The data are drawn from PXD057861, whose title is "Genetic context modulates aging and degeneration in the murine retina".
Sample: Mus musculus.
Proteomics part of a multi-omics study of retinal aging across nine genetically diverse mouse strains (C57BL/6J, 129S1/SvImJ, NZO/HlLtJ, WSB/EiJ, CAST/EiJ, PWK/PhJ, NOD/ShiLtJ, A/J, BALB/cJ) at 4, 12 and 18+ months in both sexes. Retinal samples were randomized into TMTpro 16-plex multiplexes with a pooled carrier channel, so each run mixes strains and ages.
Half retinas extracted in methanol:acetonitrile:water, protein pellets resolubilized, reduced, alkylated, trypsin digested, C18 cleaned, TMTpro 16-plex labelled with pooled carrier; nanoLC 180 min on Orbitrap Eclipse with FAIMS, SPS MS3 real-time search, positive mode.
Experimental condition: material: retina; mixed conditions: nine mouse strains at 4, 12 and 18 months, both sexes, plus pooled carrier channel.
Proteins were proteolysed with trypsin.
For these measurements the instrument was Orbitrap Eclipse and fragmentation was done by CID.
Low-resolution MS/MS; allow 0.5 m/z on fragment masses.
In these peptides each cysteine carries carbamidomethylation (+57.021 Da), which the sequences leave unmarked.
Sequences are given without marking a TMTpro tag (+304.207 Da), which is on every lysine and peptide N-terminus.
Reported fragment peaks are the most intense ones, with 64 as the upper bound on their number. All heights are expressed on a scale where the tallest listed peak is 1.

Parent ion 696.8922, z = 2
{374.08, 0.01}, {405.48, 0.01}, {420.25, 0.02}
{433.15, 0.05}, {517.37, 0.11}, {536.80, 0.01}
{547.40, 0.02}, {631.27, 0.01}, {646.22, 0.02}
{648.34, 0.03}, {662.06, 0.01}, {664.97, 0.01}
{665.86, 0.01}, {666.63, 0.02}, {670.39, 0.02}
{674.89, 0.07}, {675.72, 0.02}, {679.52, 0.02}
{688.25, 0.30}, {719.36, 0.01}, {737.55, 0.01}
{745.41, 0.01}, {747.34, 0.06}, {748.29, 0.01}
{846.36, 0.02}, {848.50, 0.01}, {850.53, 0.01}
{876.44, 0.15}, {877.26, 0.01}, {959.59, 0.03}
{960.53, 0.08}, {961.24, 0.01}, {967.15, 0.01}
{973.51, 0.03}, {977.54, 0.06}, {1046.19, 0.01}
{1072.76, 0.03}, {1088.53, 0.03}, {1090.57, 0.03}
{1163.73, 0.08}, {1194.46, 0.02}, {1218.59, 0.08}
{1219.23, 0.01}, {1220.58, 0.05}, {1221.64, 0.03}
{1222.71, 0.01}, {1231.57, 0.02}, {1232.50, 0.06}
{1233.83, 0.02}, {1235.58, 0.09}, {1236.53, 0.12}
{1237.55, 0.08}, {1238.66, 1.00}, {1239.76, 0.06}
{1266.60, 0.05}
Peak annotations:
m/z 433.15: b1
m/z 517.37: y4
m/z 646.22: y5
m/z 648.34: b3
m/z 688.25: p-H2O^2
m/z 747.34: b4
m/z 748.29: b4+i
m/z 846.36: y7
m/z 876.44: b5
m/z 877.26: b5+i
m/z 959.59: b6-H2O
m/z 960.53: y8
m/z 977.54: b6
m/z 1090.57: b7
m/z 1218.59: b8
ID: QNTVETLQR - near certain, 99%
Modifications: only the fixed ones; Molecular formula: C52[13C]7H102N16[15N]2O20; From protein: Spectrin beta chain, non-erythrocytic 1 (Sptbn1, Q62261); Protein positions: 1836-1844; Observed mass: 1391.770 Da; Cleavage: one end was not made by the enzyme; Residues whose order the peaks leave open: none